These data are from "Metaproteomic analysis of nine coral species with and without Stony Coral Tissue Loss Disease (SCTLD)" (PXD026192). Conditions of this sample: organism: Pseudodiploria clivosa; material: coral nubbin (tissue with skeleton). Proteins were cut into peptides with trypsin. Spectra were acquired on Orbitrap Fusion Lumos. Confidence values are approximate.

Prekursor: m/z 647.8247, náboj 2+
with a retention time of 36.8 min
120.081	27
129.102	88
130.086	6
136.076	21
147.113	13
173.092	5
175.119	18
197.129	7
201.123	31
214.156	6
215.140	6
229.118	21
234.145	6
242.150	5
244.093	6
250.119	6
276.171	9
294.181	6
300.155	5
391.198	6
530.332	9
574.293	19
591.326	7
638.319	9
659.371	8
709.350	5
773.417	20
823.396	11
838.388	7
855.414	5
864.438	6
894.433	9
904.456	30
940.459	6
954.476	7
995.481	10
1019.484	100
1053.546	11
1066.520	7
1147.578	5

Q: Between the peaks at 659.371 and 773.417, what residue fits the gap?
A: Gap of 114.046 observed, consistent with residue mass 114.043 for asparagine (N).

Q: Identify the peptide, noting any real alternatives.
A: FKDMNELIER [probable]

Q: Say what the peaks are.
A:
- 120.081: immonium F
- 175.119: y1
- 244.093: NE internal
- 276.171: b2
- 391.198: b3
- 530.332: y4
- 574.293: y9^2
- 659.371: y5
- 773.417: y6
- 904.456: y7
- 1019.484: y8
- 1147.578: y9

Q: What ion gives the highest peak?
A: At m/z 1019.484 the ion is y8, which denotes the last 8 residues (DMNELIER), charge 1+.

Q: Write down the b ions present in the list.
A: b2 and b3.

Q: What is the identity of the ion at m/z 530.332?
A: The ion at m/z 530.332 is y4, corresponding to the last 4 residues (LIER), charge 1+.

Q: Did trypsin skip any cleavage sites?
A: The chain stayed uncut after K2, which makes 1.